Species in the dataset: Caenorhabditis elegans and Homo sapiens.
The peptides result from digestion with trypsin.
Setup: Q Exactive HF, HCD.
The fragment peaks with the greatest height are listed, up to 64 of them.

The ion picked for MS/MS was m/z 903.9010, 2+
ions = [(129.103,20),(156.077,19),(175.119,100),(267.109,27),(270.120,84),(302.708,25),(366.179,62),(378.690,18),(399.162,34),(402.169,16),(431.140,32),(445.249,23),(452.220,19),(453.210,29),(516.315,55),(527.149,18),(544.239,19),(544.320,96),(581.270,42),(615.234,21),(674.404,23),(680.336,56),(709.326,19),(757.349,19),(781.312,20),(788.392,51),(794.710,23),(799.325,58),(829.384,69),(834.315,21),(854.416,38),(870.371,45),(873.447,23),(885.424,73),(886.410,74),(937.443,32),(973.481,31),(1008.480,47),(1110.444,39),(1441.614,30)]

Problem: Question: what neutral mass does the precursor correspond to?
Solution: Neutral mass = 2 × (m/z − 1.00728) = 1805.787 Da.

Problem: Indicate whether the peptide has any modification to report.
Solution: Modifications to report: none.

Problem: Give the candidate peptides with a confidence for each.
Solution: VEHSQVQEAPSSEEHN
Posterior probability: 99%

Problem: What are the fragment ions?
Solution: 270.120 = y2 | 366.179 = b3 | 799.325 = y7 | 680.336 = b6 | 1008.480 = b9 | 870.371 = y8 | 581.270 = b5 | 1110.444 = y10-NH3 | 399.162 = y3 | 937.443 = b8 | 1441.614 = y13 | 453.210 = b4 | 615.234 = y5 | 781.312 = y7-H2O